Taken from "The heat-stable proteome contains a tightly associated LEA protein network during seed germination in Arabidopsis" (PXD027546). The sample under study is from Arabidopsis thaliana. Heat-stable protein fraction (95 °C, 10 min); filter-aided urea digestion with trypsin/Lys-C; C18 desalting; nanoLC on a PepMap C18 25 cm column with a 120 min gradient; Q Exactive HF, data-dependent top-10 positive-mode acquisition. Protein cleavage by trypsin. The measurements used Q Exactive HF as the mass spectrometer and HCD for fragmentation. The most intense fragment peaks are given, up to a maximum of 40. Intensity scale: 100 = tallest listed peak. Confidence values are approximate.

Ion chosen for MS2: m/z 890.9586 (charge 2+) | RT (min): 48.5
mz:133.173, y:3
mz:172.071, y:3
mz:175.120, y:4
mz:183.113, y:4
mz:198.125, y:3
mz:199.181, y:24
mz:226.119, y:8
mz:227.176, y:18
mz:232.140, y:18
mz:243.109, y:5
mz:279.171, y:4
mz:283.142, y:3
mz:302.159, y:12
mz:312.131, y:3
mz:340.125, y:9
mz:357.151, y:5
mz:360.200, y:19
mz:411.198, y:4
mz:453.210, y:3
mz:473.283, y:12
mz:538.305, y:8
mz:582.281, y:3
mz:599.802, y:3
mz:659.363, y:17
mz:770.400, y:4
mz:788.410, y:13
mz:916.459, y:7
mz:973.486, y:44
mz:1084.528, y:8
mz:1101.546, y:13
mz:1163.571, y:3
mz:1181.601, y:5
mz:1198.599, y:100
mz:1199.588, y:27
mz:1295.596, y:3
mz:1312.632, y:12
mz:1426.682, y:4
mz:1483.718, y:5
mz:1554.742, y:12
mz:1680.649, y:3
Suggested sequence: LIAGNNPQGQEWLQGR (very high)
Modified residues: none | Mass error: +0.6 ppm | Bond coverage: 13 of 15 | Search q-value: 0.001 | Protein's organism: Arabidopsis thaliana | Precursor neutral mass: 1779.903 Da | Residues whose order the peaks leave open: A3-G4
Fragment ions: y10+ at 1198.599, y8+ at 973.486, a2+ at 199.181, y3+ at 360.200, b2+ at 227.176, y2+ at 232.140, y5+ at 659.363, y6+ at 788.410, y9+ at 1101.546, y14+ at 1554.742, y4+ at 473.283, y11+ at 1312.632, internal-PQ at 226.119, y7+ at 916.459, internal-AGNN at 357.151, internal-AGN at 243.109, y1+ at 175.120, y6-H2O+ at 770.400, y12+ at 1426.682, internal-PQGQ at 411.198, y10++ at 599.802, internal-GN at 172.071, internal-PQG at 283.142, internal-PQ-CO at 198.125